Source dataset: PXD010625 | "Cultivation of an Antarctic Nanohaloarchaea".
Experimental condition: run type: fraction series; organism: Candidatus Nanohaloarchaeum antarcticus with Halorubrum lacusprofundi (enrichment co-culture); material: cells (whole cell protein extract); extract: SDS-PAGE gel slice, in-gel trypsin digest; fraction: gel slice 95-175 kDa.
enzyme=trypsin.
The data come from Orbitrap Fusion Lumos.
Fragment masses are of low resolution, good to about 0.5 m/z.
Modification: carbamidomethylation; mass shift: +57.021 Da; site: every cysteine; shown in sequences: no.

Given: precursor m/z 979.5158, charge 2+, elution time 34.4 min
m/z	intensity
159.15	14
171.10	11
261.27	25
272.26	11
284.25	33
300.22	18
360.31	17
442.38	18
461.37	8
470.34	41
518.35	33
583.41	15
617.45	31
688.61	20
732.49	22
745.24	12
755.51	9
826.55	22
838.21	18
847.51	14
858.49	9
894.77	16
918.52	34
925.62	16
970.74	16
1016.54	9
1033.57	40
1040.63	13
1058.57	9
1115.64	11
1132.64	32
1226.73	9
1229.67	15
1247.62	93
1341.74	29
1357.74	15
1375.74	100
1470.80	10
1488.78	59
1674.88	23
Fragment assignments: y14 (1375.74), y13 (1247.62), y15 (1488.78), b4 (470.34), y11 (1033.57), y10 (918.52), y6 (518.35), b3 (284.25), y12 (1132.64), y7 (617.45), b12 (1341.74), y3 (261.27), y16 (1674.88), b7 (826.55), y8 (732.49), y14++ (688.61), y16++ (838.21), a4 (442.38), y4 (360.31), y17++ (894.77), parent-H2O++ (970.74), b8 (925.62), y13-H2O (1229.67), b5 (583.41), y14-H2O (1357.74), Imm-W (159.15), y9 (847.51), b9 (1040.63), y15++ (745.24), y12-NH3 (1115.64), b2 (171.10), y15-H2O (1470.80), y11-NH3 (1016.54), b11 (1226.73), y5 (461.37)
Assignment: AVLWLKDVDADDVGTVGGK
Est. probability: 99%
PTMs: none
Calculated mass: 1957.0157 Da
Share of listed intensity explained: 94%
Bonds covered: 15 of 18
Neutral mass: 1957.017 Da